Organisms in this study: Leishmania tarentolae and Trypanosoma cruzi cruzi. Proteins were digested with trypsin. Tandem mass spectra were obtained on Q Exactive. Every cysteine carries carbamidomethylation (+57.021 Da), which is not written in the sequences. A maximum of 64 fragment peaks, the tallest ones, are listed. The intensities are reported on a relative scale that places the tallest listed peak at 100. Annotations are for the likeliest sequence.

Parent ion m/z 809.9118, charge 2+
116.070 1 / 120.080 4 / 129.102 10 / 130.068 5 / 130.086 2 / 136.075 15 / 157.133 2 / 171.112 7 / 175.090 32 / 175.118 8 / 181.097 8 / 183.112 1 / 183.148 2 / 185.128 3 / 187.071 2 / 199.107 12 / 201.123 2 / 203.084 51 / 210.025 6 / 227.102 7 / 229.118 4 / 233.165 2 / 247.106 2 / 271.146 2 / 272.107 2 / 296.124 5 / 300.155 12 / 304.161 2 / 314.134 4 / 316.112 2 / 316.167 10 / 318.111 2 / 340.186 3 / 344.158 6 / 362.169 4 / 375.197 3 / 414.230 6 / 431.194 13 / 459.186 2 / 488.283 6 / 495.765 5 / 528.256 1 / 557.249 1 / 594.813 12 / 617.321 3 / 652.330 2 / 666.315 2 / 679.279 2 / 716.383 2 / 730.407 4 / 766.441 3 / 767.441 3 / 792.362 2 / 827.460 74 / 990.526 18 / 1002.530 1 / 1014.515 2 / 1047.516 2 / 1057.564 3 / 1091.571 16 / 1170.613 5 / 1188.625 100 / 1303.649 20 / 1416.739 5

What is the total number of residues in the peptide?
The peptide is 14 residues long.

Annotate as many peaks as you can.
136.075,imm. Y
157.133,internal-AL-CO
171.112,internal-PT-CO
175.090,a2
175.118,y1
181.097,internal-PT-H2O
185.128,internal-AL
199.107,internal-PT
201.123,internal-LD-CO
203.084,b2
229.118,internal-LD
296.124,internal-DPT-H2O
300.155,internal-ALD
304.161,y2
314.134,internal-DPT
316.167,b3
340.186,internal-PLE
344.158,internal-PTY-H2O
362.169,internal-PTY
375.197,y3
414.230,y7^2+
431.194,b4
488.283,y4
495.765,y8^2+
594.813,y10^2+
617.321,y5
652.330,y11^2+
730.407,y6
792.362,b7
827.460,y7
990.526,y8
1091.571,y9
1170.613,y10-H2O
1188.625,y10
1303.649,y11
1416.739,y12

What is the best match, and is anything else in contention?
MALDPTYPLELAER (0.99)

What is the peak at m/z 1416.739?
Assignment for m/z 1416.739: y12, i.e. the last 12 residues (LDPTYPLELAER), charge 1+.

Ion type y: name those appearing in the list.
y1, y2, y3, y4, y5, y6, y7, y8, y9, y10, y11 and y12.

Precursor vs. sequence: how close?
By calculation the m/z is 809.9109, which means an error of +1.1 ppm.